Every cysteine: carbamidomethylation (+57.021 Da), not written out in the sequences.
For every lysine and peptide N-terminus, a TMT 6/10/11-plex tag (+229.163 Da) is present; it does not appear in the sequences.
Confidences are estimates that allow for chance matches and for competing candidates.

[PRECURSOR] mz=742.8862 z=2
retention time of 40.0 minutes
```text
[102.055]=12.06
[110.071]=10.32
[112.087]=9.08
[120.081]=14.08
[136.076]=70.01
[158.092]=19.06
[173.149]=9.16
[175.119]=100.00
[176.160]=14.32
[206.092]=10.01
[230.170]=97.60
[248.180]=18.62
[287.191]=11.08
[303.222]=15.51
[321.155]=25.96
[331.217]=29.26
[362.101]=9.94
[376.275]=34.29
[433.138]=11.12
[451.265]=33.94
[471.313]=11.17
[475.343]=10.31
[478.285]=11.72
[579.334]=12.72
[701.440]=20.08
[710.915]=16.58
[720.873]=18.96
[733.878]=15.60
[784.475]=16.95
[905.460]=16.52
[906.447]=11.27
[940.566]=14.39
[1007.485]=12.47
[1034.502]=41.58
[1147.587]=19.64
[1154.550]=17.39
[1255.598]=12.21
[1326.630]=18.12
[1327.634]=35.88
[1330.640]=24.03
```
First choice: TFTYYELYR (confident, 99%)
Mods: only the fixed ones
Chemical formula: C69[13C]4H102N13[15N]O19
Calculated monoisotopic mass: 1483.7550 Da
Share of listed intensity explained: 63%
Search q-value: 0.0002
Precursor neutral mass: 1483.758 Da
Order taken from the database: none
Peak identities: 102.055: imm(E), 112.087: imm(R-NH3), 120.081: imm(F), 136.076: imm(Y), 158.092: y1-NH3, 175.119: y1, 230.170: intact tag, 303.222: a1, 321.155: y2-NH3, 331.217: b1, 451.265: y3, 478.285: b2, 579.334: b3, 733.878: parent-H2O++, 905.460: b5, 1007.485: y7, 1034.502: b6, 1147.587: b7, 1154.550: y8

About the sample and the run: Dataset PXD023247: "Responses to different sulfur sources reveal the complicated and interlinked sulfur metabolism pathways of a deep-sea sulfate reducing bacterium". The material is from Oceanidesulfovibrio marinus. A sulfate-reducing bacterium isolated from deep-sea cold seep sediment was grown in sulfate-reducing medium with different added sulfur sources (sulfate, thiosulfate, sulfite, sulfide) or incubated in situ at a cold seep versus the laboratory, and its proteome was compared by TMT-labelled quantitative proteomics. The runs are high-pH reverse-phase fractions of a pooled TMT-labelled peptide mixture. Recorded for this sample: run type: fraction series; strain: CS1; material: cells. Digest: trypsin. The fragmentation method was HCD, and the measurements were made on Q Exactive Plus.